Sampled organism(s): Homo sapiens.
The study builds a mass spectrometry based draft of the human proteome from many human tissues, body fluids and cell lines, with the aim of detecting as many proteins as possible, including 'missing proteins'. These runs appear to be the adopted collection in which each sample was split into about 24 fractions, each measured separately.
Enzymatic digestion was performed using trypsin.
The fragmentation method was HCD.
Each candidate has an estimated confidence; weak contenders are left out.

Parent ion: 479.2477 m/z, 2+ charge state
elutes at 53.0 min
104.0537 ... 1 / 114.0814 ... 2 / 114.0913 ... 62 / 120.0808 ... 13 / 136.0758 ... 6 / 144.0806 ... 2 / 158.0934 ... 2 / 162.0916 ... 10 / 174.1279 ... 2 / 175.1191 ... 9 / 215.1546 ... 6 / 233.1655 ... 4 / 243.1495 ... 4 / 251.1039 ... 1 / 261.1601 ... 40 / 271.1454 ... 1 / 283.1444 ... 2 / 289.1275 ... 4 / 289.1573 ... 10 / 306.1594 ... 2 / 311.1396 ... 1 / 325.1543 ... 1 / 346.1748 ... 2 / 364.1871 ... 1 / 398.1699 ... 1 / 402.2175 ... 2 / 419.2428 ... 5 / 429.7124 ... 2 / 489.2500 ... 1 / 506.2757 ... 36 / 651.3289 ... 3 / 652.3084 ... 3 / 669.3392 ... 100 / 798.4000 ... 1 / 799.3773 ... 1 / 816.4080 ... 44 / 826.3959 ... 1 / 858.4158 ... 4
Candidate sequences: {"[Acetyl]-VFYSLMR": 0.99}
Monoisotopic mass: 956.4790 Da; Precursor mass error: +2.0 ppm; Share of listed intensity explained: 89%; Source protein: Epoxide hydrolase 1 (EPHX1, P07099); Protein positions: 289-295; Precursor neutral mass: 956.481 Da; Residues the ladder does not order: none
Assigned peaks: y5 669.3392, a1 114.0913, y6 816.4080, a2 261.1601, y4 506.2757, F immonium 120.0808, b2 289.1573, y1 175.1191, Y immonium 136.0758, y3 419.2428, y5-NH3 652.3084, y5-H2O 651.3289, y2 306.1594, int. YSL-H2O 346.1748, int. FY-CO 283.1444, y3-NH3 402.2175, y1-NH3 158.0934, y4-NH3 489.2500, int. YSL 364.1871, y6-H2O 798.4000, int. FY 311.1396, int. FYS 398.1699, y6-NH3 799.3773, int. YS 251.1039, b2-H2O 271.1454, M immonium 104.0537